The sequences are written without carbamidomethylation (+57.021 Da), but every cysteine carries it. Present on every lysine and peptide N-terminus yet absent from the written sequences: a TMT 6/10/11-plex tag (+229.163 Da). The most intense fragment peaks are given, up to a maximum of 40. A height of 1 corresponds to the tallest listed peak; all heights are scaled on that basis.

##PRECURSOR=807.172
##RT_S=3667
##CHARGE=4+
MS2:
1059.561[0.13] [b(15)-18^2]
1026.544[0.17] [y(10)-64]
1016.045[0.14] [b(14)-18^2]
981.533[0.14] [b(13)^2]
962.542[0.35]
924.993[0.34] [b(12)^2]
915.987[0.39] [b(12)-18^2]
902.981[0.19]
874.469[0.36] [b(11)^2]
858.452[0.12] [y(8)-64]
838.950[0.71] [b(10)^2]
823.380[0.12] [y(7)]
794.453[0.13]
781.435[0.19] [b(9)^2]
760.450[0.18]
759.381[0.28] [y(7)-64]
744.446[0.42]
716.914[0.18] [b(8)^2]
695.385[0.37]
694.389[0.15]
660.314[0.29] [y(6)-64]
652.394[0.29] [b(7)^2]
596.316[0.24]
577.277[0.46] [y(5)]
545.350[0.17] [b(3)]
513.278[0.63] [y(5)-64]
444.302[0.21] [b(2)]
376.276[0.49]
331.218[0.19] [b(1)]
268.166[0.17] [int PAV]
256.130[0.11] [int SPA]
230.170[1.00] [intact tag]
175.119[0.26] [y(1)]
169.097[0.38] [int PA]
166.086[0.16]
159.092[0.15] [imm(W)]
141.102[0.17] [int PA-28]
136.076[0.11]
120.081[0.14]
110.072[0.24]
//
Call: TITSQWKEEDATLSSPAVVM[Oxidation]PTM[Oxidation]GR (confidence 99%)
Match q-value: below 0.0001
Organism: Mus musculus
Neutral mass: 3224.659 Da

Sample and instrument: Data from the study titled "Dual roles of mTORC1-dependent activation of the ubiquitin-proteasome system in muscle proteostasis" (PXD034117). Biological source: Mus musculus. Recorded for this sample: material: skeletal muscle. Proteins were cut into peptides with trypsin. Data acquired on Q Exactive HF.